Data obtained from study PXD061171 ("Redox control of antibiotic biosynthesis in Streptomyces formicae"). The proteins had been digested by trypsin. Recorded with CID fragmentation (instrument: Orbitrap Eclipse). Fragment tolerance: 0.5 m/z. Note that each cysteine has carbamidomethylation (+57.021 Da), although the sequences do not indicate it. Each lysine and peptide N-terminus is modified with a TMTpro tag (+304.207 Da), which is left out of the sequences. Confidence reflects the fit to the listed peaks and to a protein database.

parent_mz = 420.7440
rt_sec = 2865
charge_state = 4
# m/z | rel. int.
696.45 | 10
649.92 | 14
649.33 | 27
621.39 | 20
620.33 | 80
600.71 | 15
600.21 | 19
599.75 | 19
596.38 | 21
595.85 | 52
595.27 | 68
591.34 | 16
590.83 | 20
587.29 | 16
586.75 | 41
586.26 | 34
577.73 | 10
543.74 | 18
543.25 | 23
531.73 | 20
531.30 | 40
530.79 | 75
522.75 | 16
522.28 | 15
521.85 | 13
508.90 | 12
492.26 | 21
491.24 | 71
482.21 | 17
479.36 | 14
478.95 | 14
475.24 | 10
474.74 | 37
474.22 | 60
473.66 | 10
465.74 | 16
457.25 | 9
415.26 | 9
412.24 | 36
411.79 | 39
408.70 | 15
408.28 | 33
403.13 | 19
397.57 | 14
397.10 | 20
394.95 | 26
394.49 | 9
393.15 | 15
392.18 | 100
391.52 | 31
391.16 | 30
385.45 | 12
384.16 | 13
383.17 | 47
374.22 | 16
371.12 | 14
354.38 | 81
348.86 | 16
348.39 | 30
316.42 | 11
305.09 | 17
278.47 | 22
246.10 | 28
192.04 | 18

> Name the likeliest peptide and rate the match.
SVELNHTIVHAR [very strong]

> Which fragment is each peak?
246.10  y2
348.86  y6++
354.38  y9+++
383.17  y3
384.16  y3 isotope
392.18  b1
393.15  b1 isotope
474.22  y8++
482.21  y4
491.24  b2
492.26  b2 isotope
530.79  y9++
543.25  b7++
595.27  y5
599.75  b8++
620.33  b3
621.39  b3 isotope
649.33  b9++
696.45  y6

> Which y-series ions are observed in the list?
y2, y3, y4, y5, y6, y8 and y9.

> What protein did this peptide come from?
VOC domain-containing protein (KY5_6134c, A0A291QHS4), residues 2 to 13.